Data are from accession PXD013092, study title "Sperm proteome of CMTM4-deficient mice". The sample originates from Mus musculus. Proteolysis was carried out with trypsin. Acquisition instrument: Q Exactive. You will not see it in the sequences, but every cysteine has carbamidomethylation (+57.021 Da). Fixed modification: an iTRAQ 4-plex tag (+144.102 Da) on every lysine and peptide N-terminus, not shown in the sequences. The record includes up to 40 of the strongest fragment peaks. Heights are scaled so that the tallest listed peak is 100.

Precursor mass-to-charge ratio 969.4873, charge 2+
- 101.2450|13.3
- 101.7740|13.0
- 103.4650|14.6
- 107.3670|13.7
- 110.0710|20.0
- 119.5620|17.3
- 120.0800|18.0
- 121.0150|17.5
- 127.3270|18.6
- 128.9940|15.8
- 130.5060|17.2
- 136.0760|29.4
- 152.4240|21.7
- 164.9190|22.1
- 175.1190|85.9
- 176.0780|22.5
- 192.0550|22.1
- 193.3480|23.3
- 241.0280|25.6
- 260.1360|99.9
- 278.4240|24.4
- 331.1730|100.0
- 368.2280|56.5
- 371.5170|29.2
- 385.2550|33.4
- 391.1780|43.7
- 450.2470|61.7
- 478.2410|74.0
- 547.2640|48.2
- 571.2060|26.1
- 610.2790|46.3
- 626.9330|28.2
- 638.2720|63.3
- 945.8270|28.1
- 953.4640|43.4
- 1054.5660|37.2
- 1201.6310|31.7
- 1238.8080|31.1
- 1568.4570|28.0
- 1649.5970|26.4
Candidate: DAFCVFEQNQGLPLR 0.99
PTMs: only the fixed ones
Elemental formula: C83[13C]3H132N23[15N]O25S
Precursor mass error: +0.7 ppm
Explained intensity: 51%
Bonds covered: 8 of 14
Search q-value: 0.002
From protein: Amine oxidase [copper-containing] 3 (Aoc3, O70423)
Position in protein: 427-441
Organism: Mus musculus
Order taken from the database: E7-L12, P13-L14
Interpreted peaks:
ion	m/z
immonium F	120.0800
y1	175.1190
b1	260.1360
b2	331.1730
y3-NH3	368.2280
y3	385.2550
a3	450.2470
b3	478.2410
a4	610.2790
b4	638.2720
y9	1054.5660
y10	1201.6310